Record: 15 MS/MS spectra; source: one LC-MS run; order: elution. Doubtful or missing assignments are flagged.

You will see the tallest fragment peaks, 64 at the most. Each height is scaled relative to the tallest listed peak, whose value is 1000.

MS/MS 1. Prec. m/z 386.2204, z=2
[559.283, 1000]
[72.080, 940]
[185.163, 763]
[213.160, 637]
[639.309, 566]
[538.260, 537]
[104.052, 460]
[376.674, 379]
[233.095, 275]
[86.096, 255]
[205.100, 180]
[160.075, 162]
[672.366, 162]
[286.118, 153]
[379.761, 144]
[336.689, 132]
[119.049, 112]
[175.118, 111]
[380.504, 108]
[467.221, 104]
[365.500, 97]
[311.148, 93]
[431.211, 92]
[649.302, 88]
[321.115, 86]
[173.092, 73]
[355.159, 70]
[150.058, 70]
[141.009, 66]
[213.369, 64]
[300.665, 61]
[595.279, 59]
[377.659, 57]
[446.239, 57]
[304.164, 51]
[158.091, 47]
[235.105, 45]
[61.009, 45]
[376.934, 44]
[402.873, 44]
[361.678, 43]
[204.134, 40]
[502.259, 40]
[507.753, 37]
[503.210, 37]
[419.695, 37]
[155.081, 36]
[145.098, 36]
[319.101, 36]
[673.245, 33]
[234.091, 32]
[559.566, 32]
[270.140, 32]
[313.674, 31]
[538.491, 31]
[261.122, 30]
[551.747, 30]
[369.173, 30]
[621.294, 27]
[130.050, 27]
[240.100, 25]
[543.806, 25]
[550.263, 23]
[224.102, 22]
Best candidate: VLGTPT[Formyl]R
Probability correct: 75%
Competing matches: VLGT[Formyl]PTR, 15%
Precursor neutral mass: 770.426 Da
Identified fragments, taking the likeliest candidate:
imm V 72.080
imm L/I 86.096
y1-NH3 158.091
y1 175.118
a2 185.163
b2 213.160
y2 304.164
y6 2+ 336.689
y4 502.259
y5 559.283
y6 672.366

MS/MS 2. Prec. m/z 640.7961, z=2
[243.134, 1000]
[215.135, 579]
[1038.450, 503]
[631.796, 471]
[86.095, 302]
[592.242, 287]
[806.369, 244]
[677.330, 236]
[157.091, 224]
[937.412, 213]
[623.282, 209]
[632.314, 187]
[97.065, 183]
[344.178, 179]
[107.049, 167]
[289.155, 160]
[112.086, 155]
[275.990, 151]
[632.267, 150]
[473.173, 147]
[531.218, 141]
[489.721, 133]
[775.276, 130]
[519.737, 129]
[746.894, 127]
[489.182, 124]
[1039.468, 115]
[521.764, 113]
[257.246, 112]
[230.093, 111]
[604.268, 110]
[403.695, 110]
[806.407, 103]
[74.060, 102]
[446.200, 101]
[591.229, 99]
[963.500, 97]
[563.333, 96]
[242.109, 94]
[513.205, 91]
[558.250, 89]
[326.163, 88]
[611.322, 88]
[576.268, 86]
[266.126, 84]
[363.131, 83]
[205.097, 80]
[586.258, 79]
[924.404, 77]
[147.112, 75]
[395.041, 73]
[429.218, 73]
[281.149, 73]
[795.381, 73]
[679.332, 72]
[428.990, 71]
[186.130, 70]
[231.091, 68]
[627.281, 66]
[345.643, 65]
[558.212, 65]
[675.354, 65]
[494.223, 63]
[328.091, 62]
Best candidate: unassigned
Precursor neutral mass: 1279.578 Da

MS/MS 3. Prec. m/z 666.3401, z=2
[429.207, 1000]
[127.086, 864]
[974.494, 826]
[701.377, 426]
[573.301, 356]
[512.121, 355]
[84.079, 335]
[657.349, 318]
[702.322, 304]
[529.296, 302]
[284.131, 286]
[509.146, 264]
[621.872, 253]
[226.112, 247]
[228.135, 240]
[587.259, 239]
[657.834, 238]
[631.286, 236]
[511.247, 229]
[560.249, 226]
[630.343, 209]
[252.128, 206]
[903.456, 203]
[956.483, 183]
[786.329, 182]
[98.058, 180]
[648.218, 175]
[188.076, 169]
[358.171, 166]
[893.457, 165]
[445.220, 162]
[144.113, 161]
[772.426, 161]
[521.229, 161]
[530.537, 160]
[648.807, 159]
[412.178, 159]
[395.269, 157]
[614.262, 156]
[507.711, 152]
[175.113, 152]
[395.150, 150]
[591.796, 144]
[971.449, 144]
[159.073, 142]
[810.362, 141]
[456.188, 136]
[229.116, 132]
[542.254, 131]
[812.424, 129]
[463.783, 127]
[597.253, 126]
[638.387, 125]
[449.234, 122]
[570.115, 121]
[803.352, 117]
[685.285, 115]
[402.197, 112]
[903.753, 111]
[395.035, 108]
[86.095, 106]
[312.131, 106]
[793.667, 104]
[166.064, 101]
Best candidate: DAK[Carbamyl]AMAATPADVK
Probability correct: 90%
Formula: C55H94N16O20S | Calculated monoisotopic mass: 1330.6551 Da | Precursor neutral mass: 1330.666 Da | Order taken from the database: D1-A2, P9-A10, D11-K13
Identified fragments:
b3 358.171
b4-NH3 412.178
b4 429.207
AK[Carbamyl]AM internal 445.220
y5 529.296
b5 560.249
y11 2+ 573.301
b6-NH3 614.262
y6 630.343
b6 631.286
y7 701.377
b7 702.322
y8 772.426
y9 903.456
y10-H2O 956.483
b10 971.449
y10 974.494

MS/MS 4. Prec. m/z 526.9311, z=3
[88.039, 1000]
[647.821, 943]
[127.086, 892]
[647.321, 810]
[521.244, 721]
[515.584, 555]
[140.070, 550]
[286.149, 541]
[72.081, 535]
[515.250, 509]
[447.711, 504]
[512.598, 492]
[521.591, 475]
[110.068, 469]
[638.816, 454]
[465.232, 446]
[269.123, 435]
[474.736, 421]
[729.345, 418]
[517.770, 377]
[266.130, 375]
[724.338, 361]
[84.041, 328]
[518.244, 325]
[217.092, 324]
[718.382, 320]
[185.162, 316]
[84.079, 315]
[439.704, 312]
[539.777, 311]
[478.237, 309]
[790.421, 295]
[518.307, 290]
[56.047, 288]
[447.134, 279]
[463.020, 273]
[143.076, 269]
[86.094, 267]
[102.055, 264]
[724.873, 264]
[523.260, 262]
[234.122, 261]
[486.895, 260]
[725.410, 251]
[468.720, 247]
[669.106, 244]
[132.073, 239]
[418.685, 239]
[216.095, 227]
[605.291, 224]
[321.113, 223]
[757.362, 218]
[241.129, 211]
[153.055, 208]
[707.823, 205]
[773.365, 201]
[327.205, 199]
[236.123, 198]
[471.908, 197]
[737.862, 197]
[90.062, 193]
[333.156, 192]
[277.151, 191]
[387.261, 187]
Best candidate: NK[Carbamyl]NTALHYAAGYGR
Probability correct: 30%
Precursor neutral mass: 1577.771 Da
Identified fragments:
imm L/I 86.094
imm H 110.068
b2-NH3 269.123
b2 286.149
y8 2+ 447.711
y5 523.260
y10 2+ 539.777
y12-NH3 2+ 638.816
y12 2+ 647.321
y12 2+ M+1 647.821
y7 757.362

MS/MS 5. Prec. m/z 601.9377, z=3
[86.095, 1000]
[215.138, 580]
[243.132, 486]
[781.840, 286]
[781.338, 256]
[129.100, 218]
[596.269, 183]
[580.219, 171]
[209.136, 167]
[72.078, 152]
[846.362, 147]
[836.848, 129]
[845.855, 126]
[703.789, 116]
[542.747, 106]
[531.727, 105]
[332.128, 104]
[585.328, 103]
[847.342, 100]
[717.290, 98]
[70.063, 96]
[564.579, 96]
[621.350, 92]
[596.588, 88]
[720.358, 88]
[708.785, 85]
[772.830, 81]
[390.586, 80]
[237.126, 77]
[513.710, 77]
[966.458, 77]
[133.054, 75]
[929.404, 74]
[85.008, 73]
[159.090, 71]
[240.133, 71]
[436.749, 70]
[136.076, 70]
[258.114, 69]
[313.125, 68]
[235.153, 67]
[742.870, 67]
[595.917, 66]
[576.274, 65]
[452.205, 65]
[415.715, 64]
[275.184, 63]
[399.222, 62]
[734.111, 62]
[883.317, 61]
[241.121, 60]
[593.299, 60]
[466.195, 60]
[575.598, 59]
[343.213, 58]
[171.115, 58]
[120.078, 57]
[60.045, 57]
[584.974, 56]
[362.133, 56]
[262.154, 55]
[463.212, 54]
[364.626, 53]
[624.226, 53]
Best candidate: not identified
Precursor neutral mass: 1802.791 Da

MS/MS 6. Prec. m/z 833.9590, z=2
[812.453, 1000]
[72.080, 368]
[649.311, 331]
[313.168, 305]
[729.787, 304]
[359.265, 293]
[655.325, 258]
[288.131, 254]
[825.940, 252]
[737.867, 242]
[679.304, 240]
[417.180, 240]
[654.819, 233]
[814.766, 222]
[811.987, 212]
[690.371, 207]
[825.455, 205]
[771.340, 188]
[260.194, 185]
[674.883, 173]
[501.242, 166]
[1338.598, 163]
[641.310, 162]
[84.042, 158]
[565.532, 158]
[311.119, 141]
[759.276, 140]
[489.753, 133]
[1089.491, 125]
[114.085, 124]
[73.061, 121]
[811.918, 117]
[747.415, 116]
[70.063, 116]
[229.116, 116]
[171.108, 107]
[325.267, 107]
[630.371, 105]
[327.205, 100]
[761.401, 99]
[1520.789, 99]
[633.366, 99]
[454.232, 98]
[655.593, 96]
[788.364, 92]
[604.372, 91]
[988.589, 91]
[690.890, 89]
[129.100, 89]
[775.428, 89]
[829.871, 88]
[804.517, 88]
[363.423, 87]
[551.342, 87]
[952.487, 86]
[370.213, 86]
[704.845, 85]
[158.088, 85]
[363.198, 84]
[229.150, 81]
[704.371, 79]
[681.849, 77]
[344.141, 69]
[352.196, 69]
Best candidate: MGVEVYHHLK[Carbamyl]AVIK
Probability correct: 35%
Precursor neutral mass: 1665.903 Da
Identified fragments:
imm V 72.080
imm E-H2O 84.042
y1-H2O 129.100
y2 260.194
b3 288.131
y3 359.265
b4 417.180
b11 2+ 654.819
b11 2+ M+1 655.325
b6 679.304
b12 2+ 704.371
precursor-NH3 2+ 825.455
y8 988.589
b13 1520.789

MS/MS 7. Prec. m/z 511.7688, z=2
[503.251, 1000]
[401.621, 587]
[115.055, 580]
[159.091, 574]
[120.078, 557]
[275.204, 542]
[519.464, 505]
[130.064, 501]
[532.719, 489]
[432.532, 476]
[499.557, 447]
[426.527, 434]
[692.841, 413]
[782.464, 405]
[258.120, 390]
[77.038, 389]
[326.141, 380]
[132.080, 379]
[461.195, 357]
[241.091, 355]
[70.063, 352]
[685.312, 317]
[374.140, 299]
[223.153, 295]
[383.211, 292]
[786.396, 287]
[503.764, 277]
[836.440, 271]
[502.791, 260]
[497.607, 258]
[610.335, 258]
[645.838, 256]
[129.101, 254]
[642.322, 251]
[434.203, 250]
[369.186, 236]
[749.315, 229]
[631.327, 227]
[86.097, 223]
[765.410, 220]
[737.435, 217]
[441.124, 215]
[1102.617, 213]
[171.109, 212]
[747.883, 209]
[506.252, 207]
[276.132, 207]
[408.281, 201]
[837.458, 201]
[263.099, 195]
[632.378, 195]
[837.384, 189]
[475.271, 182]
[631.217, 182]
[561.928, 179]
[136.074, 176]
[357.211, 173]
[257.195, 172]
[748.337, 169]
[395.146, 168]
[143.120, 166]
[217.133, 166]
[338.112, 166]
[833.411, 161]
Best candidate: not identified
Precursor neutral mass: 1021.523 Da

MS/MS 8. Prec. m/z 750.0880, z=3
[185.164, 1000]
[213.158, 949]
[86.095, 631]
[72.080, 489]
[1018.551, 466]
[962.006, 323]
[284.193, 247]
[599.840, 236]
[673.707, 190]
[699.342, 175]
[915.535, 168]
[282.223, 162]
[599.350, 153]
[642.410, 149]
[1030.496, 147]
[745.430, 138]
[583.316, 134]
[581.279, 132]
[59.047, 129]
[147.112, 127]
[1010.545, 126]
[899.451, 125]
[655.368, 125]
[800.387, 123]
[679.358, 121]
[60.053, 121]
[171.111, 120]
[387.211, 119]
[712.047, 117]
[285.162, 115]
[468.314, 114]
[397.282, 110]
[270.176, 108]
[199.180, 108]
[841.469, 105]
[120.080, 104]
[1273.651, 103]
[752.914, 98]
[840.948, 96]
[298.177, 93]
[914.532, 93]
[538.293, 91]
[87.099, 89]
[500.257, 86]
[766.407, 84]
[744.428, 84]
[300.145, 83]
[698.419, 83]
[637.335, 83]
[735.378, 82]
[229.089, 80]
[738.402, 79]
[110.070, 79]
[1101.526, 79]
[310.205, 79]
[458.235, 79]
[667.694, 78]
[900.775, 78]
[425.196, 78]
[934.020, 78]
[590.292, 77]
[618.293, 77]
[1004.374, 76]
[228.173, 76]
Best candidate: VILGSVSNHVVNNGLCPVTVVK
Probability correct: 85%
Formula: C99H170N28O29S | Calculated monoisotopic mass: 2247.2409 Da | Precursor neutral mass: 2247.242 Da | Order taken from the database: V1-I2, G4-N13, G14-L15, P17-V21
Identified fragments:
imm V 72.080
imm L/I 86.095
imm L/I M+1 87.099
imm H 110.070
y1 147.112
LG internal 171.111
a2 185.164
b2 213.158
ILG internal 284.193
PVT internal 298.177
y6 642.410
y7 745.430
y8-NH3 841.469
y9 915.535
y19 2+ 962.006
y20 2+ 1018.551

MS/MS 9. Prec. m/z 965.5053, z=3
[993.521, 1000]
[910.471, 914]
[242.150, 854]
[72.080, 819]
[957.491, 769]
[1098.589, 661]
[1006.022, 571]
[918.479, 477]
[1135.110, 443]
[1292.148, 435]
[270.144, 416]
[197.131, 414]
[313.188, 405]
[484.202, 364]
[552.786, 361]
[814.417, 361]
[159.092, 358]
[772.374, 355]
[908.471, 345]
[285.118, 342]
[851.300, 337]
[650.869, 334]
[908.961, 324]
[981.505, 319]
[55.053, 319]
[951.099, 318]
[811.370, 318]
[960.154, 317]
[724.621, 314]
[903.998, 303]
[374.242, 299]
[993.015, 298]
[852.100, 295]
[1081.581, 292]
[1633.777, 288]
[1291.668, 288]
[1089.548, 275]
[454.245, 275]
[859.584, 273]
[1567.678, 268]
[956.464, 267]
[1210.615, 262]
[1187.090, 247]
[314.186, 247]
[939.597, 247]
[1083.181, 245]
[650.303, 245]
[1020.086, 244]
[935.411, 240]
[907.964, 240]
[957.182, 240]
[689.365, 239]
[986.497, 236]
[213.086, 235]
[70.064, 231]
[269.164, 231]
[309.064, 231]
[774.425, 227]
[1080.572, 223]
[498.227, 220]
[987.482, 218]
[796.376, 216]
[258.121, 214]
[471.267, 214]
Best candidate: AAVAWEAGKPLVIEEVEVAPPQANEVR with a sodium ion in place of a proton (+21.982 Da) (unlocalised)
Probability correct: 40%
Precursor neutral mass: 2893.494 Da
Identified fragments:
imm P 70.064
imm V 72.080
imm W 159.092
b3 242.150
b4 313.188
y7-NH3 796.376
b17 2+ 907.964
b17 2+ M+1 908.471
y8 910.471
b18 2+ 957.491
b10 981.505
b19 2+ 993.015
y18 2+ 1006.022
y10 1080.572
y10 M+1 1081.581
y20 2+ 1098.589
y23 2+ 1291.668

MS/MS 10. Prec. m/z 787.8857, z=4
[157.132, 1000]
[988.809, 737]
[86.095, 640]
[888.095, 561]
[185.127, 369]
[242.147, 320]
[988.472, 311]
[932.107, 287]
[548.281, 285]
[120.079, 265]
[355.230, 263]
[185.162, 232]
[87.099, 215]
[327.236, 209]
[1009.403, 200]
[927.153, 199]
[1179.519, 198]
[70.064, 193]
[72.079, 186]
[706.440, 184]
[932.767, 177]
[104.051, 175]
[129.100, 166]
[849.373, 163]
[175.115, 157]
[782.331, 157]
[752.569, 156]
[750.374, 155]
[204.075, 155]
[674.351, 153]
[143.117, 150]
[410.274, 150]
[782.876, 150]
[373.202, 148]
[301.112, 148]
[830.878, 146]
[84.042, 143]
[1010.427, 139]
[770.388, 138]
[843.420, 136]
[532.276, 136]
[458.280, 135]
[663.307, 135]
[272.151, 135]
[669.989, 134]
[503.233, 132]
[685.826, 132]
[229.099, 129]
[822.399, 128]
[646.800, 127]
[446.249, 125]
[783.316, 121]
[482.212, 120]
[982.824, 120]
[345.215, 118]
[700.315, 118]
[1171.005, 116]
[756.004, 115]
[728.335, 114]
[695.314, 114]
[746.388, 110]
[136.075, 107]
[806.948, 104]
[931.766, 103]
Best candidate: AIGLMPMLDQGEKDDKIIAVC[Carbamidomethyl]ADDPEFR isolated at M+1
Probability correct: 90%
Formula: C135H219N35O45S3 | Calculated monoisotopic mass: 3146.5086 Da | Source protein: inorganic diphosphatase (L484_026756, W9SD68) | Precursor neutral mass: 3147.514 Da (M+1 peak) | Order taken from the database: A1-I2, P6-D14, D15-I17, A19-V20, A22-D23, P25-R28
Identified fragments:
imm P 70.064
imm V 72.079
imm L/I 86.095
imm M 104.051
imm F 120.079
a2 157.132
b2 185.127
MP internal 229.099
b3 242.147
DQG internal 301.112
a4 327.236
b4 355.230
y4 548.281
y11 2+ 646.800
y5 663.307
b14 2+ 750.374
y7 849.373
y23 3+ 888.095
y24 3+ 931.766
y24 3+ M+1 932.107
y26 3+ 988.472
y26 3+ M+1 988.809
y8 1009.403
y10 1179.519

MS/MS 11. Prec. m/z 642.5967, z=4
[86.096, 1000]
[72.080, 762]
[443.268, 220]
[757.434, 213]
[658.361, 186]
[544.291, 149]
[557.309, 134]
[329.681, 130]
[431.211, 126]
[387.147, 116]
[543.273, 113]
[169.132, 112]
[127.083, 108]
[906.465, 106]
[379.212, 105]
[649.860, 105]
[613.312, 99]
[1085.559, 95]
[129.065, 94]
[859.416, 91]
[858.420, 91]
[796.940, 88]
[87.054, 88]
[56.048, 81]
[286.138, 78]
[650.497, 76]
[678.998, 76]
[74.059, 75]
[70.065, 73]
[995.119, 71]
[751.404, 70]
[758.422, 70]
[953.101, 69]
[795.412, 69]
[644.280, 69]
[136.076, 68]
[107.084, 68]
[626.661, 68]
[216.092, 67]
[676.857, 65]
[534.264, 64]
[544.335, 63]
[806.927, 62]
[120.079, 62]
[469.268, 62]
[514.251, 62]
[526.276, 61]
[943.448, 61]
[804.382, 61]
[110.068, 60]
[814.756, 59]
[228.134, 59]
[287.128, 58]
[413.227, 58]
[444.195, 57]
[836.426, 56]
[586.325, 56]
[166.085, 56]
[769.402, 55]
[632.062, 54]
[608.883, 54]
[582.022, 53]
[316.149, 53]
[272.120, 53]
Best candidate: LTSEIGEQVQIVGDDLLVTNPK[Carbamyl]R
Probability correct: 40%
Precursor neutral mass: 2566.358 Da
Identified fragments:
imm P 70.065
imm V 72.080
imm T 74.059
imm L/I 86.096
imm N 87.054
QV internal 228.134
VGD internal 272.120
y5 2+ 329.681
y6 2+ 379.212
VGDD internal 387.147
b4 431.211
y3 443.268
b5-H2O 526.276
b5 544.291
y4 557.309
y5 658.361
y12-NH3 2+ 676.857
y6 757.434
y14-H2O 2+ 796.940
b8 858.420
b8 M+1 859.416
b10 1085.559

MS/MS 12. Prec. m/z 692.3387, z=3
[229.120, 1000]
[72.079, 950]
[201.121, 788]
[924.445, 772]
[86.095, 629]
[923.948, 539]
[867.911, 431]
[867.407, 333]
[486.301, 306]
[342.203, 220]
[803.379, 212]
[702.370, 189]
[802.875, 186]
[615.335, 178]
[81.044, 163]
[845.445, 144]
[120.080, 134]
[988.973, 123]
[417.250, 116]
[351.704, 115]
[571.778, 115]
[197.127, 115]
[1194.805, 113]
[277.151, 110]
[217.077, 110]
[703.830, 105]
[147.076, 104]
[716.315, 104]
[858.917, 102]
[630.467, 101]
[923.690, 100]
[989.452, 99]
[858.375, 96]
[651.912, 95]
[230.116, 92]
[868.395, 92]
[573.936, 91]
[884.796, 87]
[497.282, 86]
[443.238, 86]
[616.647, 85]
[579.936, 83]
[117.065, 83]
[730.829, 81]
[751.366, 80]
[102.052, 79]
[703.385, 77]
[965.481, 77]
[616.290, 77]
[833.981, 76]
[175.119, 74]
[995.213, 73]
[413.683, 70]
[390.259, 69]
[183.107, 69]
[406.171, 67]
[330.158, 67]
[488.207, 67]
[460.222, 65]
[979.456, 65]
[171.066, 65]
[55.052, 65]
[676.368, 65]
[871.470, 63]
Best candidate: VEIESLFDGVDFSEPLTR with a sodium ion in place of a proton (+21.982 Da) (unlocalised)
Probability correct: 40%
Precursor neutral mass: 2073.994 Da
Identified fragments:
imm V 72.079
imm L/I 86.095
imm F 120.080
y1 175.119
a2 201.121
b2 229.120
b3 342.203
y4 486.301
y10 2+ 571.778
y5 615.335
y6 702.370
y14 2+ 802.875
y14 2+ M+1 803.379
y15 2+ 867.407
y15 2+ M+1 867.911
y16 2+ 923.948
y16 2+ M+1 924.445
y17-H2O 2+ 979.456

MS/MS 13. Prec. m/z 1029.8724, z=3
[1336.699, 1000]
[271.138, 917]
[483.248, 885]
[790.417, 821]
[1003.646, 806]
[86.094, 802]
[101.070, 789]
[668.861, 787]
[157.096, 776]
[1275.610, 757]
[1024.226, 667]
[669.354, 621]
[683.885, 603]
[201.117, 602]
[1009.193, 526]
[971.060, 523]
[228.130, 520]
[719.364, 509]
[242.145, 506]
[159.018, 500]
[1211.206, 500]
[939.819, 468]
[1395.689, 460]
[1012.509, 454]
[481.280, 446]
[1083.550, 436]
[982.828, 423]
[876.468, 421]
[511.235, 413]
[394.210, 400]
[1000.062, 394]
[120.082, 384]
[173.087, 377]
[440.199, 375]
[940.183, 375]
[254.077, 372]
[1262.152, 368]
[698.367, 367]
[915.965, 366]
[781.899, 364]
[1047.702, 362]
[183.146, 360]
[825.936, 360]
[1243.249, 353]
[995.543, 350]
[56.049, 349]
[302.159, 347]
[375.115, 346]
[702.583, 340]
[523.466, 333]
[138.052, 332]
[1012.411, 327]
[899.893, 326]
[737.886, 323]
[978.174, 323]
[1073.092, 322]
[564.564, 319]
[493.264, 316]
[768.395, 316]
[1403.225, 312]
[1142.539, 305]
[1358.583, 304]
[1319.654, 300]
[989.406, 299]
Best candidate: [Carbamyl]-LNPLVSHLSLYDIAATPGVAADVSHINTR
Probability correct: 35%
Precursor neutral mass: 3086.595 Da
Identified fragments:
imm L/I 86.094
b1 157.096
b2 271.138
b7-NH3 2+ 394.210
b4 481.280
y13 2+ 668.861
b12 2+ 698.367
y14 2+ 719.364
b14-NH3 2+ 781.899
b14 2+ 790.417
b15 2+ 825.936
b16 2+ 876.468
y9 1012.509
y10 1083.550
y13-NH3 1319.654
y13 1336.699

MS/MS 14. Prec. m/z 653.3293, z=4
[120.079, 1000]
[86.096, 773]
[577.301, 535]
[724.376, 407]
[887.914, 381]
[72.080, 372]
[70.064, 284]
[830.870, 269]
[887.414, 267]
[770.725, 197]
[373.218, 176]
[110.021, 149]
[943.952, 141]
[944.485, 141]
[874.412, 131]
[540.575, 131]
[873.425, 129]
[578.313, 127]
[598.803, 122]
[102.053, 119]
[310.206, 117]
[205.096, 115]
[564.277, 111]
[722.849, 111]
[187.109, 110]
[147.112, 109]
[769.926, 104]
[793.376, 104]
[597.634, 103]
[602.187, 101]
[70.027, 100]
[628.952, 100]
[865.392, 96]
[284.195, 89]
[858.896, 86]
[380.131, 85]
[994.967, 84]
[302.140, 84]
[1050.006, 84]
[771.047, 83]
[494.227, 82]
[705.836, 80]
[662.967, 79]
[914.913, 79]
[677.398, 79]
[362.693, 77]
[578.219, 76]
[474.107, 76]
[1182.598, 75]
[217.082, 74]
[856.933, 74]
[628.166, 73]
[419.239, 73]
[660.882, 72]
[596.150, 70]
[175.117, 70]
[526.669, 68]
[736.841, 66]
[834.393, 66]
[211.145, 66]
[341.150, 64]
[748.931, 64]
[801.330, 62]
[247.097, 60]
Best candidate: SDVPIITPNELAEADGLLFGFPTR and a calcium ion in place of two protons (+37.947 Da), position not fixed by the fragments
Probability correct: 40%
Precursor neutral mass: 2609.288 Da
Identified fragments:
imm P 70.064
imm V 72.080
imm L/I 86.096
imm F 120.079
y1 175.117
FG internal 205.096
PI internal 211.145
GLL internal 284.195
b3 302.140
y6 2+ 362.693
y3 373.218
y7 2+ 419.239
y5 577.301
y6 724.376
y19 2+ 1050.006

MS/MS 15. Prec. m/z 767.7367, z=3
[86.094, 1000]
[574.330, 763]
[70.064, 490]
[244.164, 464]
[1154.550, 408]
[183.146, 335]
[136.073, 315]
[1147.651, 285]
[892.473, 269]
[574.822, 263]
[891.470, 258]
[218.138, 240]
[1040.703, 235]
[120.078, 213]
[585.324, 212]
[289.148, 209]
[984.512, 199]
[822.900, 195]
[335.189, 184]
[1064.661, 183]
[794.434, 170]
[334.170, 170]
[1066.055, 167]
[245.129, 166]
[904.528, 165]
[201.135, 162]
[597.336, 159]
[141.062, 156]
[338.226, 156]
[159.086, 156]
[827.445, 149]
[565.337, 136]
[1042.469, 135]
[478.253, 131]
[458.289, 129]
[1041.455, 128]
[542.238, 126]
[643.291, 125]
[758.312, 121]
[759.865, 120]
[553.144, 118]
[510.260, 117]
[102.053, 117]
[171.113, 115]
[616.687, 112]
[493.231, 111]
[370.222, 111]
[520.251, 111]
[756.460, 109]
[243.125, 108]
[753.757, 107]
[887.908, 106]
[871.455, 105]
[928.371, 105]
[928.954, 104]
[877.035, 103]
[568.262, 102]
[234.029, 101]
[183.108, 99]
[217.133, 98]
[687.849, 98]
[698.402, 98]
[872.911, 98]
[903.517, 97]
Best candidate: GIYWQEELIPFFQAVTLPK, carrying a sodium ion in place of a proton (+21.982 Da) at an undetermined site
Probability correct: 90%
Source protein: UDP-arabinopyranose mutase (L484_007366, W9QXM6) | Precursor neutral mass: 2300.188 Da
Identified fragments:
imm P 70.064
imm L/I 86.094
imm F 120.078
imm Y 136.073
b2 171.113
PF-CO internal 217.133
y2 244.164
PF internal 245.129
b3 334.170
y7-NH3 2+ 370.222
y4 458.289
b4 520.251
y10 2+ 574.330
y7 756.460
y14 2+ 827.445
y15 2+ 891.470
y8 903.517
b7 928.371
y16 2+ 984.512
b8 1041.455
y17 2+ 1066.055
y10 1147.651
b9 1154.550

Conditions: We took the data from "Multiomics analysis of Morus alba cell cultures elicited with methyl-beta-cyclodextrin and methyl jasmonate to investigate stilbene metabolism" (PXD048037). The sample was taken from Morus alba. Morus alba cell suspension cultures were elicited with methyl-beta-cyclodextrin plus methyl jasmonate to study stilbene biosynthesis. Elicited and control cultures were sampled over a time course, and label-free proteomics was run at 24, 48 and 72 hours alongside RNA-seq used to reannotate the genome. The sample: material: suspension culture cells; extract: total protein, phenol extraction, tryptic digest. The enzyme used for digestion was trypsin. The fragmentation method was CID, and the measurements were made on 6550 iFunnel Q-TOF LC/MS.